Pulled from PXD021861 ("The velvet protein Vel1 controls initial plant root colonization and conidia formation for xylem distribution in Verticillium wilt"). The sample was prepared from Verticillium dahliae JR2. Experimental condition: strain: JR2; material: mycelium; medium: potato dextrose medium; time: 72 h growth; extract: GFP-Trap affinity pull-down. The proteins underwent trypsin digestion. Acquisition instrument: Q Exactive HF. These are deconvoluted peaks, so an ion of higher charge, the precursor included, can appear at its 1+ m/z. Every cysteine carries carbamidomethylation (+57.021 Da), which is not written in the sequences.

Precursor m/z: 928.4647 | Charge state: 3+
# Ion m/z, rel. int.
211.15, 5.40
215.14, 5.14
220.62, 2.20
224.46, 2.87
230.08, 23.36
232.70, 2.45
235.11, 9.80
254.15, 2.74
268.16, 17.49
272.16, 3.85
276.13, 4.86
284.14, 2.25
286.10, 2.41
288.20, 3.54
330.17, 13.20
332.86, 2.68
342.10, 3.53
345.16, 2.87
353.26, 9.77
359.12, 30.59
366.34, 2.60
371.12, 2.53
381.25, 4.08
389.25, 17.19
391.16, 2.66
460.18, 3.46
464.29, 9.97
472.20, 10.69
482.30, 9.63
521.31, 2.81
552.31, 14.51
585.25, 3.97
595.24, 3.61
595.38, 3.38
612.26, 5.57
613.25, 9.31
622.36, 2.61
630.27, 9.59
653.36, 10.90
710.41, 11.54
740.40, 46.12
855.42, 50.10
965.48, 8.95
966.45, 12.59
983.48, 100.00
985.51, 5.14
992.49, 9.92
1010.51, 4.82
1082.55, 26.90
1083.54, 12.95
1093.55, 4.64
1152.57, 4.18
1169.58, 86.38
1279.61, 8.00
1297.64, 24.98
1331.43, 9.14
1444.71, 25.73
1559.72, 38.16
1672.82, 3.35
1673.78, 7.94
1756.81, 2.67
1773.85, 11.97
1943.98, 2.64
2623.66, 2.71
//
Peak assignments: y2 288.20, y3 389.25, y4 552.31, y5 653.36, y6 740.40, y7 855.42, y8 983.48, y9 1082.55, y10 1169.58, y11 1297.64, y12 1444.71, y13 1559.72, y14 1672.82, y15 1773.85, y17 1943.98, b2 230.08, b3 359.12, b4 472.20, b6 630.27, b10 1010.51, y8-H2O 965.48, y8-NH3 966.45, y11-H2O 1279.61, b3-NH3 342.10, b6-H2O 612.26, b6-NH3 613.25, b11-H2O 1093.55, internal-PL 211.15, internal-IT 215.14, internal-LGT-H2O 254.15, internal-PLG 268.16, internal-LGT 272.16, internal-FQ 276.13, internal-TID 330.17, internal-PLGI 381.25, internal-DFQ 391.16, internal-PLGIT 482.30, internal-PLGITI 595.38
Peptide matches:
* NDELGTPLGITIDFQSVQDSTYTLR: very strong, 99%
PTMs: none; Cleavages seen: 19 of 24; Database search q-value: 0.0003; Residues the ladder does not order: N1-D2, G5-T6, P7-L8, G9-I10, L24-R25